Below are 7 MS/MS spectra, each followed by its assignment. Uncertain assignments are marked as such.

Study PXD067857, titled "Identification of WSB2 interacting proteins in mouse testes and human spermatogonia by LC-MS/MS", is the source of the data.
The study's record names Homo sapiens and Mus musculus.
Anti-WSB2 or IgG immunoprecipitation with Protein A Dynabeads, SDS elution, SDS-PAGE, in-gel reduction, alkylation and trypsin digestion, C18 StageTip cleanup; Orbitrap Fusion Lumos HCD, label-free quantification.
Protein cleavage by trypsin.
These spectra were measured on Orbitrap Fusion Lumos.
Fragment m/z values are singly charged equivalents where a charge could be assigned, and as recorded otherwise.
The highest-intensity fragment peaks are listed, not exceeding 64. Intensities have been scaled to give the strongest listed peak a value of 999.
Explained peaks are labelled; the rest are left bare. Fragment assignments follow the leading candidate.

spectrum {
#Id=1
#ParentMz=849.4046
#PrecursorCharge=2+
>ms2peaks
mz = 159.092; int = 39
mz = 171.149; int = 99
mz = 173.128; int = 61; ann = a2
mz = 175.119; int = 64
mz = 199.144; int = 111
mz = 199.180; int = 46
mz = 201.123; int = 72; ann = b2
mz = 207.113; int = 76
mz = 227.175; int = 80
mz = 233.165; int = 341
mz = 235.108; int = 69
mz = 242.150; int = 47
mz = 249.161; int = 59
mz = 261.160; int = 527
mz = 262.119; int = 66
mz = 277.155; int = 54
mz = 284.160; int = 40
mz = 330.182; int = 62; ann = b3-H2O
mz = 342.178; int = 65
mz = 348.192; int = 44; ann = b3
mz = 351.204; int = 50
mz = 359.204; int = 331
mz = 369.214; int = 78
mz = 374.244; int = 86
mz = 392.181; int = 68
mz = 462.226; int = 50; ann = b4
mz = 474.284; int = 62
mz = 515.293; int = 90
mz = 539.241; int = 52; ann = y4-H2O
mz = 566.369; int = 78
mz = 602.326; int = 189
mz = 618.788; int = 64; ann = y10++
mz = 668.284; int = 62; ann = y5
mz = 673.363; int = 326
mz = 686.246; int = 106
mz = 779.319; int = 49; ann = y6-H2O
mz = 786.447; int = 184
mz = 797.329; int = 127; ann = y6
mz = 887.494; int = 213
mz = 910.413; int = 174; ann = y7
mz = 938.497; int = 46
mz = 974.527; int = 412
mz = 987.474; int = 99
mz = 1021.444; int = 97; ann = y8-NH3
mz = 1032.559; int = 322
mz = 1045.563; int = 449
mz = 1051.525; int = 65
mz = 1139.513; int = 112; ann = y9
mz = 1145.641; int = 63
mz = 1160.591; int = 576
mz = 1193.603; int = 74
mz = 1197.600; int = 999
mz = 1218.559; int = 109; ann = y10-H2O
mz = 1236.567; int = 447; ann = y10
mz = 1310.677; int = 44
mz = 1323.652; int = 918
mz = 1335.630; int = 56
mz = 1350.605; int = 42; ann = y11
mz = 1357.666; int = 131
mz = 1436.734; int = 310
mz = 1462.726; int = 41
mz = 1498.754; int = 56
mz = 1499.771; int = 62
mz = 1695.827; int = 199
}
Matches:
#1 LSFNPTQLEE(-18.01)QC(+57.02)HI - 0.60
#2 LSFNPTQLE(-18.01)EQC(+57.02)HI - 0.20
Too few site-determining ions to place the modification firmly.

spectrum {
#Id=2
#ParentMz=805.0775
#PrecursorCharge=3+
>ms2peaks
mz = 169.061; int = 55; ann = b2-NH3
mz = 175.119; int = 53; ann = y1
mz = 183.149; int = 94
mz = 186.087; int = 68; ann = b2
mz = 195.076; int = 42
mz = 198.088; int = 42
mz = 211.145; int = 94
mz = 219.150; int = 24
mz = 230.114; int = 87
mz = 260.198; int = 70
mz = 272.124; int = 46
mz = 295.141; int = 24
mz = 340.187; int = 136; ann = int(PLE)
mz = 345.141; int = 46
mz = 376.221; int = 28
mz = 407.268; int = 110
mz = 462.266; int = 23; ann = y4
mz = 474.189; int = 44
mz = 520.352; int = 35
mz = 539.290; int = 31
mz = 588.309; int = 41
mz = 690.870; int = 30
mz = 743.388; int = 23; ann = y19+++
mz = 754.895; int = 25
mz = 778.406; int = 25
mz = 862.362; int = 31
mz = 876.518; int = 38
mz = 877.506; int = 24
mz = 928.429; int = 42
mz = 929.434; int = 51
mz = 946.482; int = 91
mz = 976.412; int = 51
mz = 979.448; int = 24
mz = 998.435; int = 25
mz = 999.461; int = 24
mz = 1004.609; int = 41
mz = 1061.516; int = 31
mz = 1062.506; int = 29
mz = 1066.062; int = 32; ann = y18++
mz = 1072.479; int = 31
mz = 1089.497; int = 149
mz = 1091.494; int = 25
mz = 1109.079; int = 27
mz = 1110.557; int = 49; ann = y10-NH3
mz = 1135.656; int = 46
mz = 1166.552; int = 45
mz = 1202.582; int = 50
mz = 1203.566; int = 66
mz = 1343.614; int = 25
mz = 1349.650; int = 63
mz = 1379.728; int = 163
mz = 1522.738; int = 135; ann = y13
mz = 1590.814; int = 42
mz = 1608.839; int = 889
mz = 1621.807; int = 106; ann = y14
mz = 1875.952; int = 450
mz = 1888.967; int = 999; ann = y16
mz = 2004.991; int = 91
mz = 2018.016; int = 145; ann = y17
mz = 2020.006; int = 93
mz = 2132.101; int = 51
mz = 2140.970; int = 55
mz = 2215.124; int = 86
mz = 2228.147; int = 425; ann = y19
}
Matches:
#1 GQPLEPK(+42.01)VYTMGPPREELSSR - 0.30

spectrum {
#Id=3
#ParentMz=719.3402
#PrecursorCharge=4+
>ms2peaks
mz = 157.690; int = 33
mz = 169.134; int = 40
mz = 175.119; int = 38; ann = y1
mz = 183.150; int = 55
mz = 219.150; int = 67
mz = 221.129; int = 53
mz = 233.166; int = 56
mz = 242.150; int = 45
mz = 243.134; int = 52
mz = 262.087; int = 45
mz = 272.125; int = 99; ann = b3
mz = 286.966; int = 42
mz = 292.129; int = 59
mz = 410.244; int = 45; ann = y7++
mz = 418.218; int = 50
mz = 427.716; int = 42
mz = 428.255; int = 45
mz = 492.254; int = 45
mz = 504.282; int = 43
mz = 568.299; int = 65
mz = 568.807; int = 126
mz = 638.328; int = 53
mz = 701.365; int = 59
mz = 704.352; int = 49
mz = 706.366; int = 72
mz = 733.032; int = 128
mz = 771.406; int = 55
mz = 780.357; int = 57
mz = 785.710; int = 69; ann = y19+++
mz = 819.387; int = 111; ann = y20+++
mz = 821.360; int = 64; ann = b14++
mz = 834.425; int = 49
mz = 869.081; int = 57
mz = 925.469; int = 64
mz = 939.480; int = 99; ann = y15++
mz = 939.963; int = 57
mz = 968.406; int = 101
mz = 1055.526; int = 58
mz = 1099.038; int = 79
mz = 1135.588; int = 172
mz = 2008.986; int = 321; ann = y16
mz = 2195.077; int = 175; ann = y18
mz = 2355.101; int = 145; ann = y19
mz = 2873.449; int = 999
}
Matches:
#1 GDVFTC(+57.02)SVMH(+57.02)EALHNHYTQKSISR - 0.15
#2 GDVFTC(+57.02)SVMHEALH(+57.02)NHYTQKSISR - 0.15
#3 GDVFTC(+57.02)SVMHEALHNH(+57.02)YTQKSISR - 0.05
Too few site-determining ions to place the modification firmly.

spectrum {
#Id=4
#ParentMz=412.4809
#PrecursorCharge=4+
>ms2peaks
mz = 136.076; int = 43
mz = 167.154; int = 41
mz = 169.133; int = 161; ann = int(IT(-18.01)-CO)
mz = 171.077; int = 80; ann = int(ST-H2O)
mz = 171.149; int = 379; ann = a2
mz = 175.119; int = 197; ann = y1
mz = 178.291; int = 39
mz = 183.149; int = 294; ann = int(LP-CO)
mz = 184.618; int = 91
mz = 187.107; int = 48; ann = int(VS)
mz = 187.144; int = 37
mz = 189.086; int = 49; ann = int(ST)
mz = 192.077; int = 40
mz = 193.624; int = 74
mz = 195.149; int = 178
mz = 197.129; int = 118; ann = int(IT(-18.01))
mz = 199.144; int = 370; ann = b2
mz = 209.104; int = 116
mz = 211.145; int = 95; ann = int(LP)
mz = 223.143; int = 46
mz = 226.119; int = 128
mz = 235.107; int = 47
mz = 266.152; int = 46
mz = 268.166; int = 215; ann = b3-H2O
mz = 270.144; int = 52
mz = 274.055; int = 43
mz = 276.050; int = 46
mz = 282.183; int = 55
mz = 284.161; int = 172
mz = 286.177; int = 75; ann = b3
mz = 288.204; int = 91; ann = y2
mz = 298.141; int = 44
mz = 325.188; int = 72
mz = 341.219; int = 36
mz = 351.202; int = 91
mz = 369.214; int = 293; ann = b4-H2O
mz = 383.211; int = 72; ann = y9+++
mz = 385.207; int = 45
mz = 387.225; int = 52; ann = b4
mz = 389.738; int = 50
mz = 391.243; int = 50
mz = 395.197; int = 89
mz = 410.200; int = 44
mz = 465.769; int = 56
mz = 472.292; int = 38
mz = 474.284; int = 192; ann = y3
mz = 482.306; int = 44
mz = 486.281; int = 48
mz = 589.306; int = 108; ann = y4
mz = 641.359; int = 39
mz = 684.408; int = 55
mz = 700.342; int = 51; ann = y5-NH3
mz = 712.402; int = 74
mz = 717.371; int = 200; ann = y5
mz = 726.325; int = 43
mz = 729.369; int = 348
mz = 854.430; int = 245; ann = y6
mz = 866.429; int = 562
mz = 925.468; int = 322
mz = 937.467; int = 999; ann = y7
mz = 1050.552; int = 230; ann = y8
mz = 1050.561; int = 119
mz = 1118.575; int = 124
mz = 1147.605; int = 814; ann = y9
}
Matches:
#1 VVSTLPIT(-18.01)HQDWLR - 0.90
PTMs: dehydration on T8 | Elemental formula: C76H119N21O20 | Precursor mass error: +0.3 ppm | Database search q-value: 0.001

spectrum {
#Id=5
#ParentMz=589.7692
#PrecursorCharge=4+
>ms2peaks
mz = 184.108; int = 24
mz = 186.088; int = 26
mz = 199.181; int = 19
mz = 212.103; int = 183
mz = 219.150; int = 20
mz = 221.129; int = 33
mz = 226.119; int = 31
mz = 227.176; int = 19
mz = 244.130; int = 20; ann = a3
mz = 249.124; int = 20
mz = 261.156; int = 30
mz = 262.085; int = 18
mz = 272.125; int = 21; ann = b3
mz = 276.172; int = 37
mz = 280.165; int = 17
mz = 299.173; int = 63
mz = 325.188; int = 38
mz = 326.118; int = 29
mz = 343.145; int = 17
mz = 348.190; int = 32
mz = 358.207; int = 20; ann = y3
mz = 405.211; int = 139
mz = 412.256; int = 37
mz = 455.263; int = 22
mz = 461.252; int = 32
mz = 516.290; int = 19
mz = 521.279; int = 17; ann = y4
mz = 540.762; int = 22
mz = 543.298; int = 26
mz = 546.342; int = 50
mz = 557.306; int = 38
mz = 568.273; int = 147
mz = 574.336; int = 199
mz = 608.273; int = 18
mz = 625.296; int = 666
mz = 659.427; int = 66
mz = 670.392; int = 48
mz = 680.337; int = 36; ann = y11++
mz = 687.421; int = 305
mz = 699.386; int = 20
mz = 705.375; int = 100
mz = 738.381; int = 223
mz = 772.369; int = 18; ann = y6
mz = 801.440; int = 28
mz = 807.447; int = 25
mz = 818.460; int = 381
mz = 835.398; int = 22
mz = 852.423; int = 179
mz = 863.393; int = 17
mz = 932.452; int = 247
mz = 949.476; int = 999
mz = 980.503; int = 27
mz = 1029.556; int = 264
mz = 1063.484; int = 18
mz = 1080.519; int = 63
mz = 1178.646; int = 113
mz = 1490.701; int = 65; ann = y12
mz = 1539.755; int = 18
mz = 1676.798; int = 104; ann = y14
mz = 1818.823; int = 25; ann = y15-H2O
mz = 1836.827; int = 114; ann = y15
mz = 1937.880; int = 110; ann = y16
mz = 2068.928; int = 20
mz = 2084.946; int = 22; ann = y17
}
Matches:
#1 GDVFTC(+57.02)SVMHEALHNHYT(-18.01)QK - 0.35

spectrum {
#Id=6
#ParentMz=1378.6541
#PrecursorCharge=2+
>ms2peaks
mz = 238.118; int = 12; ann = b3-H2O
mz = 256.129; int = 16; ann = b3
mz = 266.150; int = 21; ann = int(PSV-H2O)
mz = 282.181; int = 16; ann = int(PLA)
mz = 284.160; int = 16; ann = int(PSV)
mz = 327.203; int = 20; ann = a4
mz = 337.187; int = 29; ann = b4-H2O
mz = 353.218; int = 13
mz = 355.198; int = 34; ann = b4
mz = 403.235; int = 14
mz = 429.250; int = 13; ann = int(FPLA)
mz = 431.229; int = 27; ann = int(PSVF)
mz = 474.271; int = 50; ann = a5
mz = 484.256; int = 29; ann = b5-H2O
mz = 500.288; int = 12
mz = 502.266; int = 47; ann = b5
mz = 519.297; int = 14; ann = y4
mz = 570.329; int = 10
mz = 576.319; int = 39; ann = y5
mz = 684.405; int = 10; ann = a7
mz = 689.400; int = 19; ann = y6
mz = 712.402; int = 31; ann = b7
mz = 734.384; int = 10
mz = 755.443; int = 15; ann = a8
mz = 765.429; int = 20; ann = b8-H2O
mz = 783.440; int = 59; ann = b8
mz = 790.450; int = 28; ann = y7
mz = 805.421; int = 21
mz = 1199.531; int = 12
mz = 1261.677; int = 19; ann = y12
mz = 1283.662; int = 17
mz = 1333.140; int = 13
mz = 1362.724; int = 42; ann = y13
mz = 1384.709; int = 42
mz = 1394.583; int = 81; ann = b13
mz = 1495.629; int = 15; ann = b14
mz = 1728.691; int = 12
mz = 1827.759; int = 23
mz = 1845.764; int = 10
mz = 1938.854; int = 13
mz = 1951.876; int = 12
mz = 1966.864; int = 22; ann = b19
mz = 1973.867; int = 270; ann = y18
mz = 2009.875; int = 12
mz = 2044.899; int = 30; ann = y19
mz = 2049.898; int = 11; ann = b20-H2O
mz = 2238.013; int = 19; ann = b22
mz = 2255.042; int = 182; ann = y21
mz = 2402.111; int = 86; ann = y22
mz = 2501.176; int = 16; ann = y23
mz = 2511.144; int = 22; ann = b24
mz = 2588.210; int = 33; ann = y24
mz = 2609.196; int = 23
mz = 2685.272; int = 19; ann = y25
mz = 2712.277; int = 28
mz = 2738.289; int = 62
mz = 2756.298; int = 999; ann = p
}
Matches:
#1 APSVFPLAPC(+57.02)C(+57.02)GDTPSSTVTLGC(+57.02)LVK + a sodium ion in place of a proton (+21.982 Da) (site open) - 0.90

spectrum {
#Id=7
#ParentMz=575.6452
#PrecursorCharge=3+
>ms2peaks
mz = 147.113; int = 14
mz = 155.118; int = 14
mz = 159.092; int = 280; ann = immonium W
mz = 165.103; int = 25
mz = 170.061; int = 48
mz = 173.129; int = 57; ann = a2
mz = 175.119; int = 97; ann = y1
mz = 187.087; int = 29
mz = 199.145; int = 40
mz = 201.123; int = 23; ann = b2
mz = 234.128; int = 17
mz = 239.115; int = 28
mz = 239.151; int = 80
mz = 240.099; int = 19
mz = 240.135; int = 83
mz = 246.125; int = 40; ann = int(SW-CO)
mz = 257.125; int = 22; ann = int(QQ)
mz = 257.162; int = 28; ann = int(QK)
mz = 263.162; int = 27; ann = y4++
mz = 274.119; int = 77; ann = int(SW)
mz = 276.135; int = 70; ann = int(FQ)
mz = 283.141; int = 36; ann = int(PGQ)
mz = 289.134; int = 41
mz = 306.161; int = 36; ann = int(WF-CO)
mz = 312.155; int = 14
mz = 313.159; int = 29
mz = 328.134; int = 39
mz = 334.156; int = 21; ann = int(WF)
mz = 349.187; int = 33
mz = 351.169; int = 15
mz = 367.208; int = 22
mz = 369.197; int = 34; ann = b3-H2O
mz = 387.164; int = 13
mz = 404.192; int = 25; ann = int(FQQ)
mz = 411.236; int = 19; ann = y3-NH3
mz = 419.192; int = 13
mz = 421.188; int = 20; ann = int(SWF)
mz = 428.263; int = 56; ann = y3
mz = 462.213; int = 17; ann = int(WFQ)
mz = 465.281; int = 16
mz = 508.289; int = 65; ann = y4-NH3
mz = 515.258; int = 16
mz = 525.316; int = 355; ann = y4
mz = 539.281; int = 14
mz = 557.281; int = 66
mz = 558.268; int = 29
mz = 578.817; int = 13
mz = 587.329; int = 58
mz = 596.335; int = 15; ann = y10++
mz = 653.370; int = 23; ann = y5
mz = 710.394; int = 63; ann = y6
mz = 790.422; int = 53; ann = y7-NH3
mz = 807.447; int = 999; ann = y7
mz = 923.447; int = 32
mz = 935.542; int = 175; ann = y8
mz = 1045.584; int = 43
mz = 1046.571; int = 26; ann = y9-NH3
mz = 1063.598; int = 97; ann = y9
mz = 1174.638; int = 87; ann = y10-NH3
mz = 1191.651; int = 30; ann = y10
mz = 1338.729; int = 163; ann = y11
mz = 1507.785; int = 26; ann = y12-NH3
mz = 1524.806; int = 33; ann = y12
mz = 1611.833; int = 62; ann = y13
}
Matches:
#1 LSWFQQKPGQPPK(+27.99)R - 0.90
PTMs: formylation on K13 | Elemental formula: C80H121N23O20 | Precursor mass error: -1.2 ppm | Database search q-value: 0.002